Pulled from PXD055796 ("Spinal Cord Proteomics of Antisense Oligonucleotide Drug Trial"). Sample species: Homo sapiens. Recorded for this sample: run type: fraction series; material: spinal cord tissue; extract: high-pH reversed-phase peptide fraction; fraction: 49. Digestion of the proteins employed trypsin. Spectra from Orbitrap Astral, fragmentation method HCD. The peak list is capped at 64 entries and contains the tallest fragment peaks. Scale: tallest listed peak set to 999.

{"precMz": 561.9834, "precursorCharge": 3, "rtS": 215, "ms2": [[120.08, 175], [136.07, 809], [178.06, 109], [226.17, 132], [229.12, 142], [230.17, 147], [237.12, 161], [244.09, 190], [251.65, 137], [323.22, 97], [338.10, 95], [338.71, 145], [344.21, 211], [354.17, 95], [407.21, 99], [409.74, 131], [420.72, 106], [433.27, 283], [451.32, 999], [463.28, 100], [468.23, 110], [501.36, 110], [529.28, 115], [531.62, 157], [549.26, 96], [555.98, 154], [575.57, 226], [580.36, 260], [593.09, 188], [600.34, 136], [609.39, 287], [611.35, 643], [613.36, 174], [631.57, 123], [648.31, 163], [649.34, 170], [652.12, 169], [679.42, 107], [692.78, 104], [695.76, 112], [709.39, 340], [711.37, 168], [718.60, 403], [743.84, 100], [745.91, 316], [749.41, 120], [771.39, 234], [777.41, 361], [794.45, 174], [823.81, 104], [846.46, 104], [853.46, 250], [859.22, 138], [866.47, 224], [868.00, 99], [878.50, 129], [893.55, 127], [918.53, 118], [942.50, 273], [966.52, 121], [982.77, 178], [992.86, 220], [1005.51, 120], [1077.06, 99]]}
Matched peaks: 226.17 [y1 2+], 433.27 [b1], 451.32 [y1], 555.98 [prec-H2O 3+], 580.36 [y2], 649.34 [b3], 679.42 [y3], 749.41 [a4], 777.41 [b4], 794.45 [y4], 1005.51 [b6]
Suggested sequence: (+304.21)-QSEQLDVEK(+304.21) (confidence 99%)
Formula: C60[13C]14H124N14[15N]4O25; Calculated monoisotopic mass: 1682.9336 Da; Intensity explained: 23%; Bonds covered: 7 of 8; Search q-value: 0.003; Source protein: GRIP and coiled-coil domain-containing protein 2 (GCC2, Q8IWJ2); Position in protein: 1029-1037; Organism: Homo sapiens; Observed mass: 1682.928 Da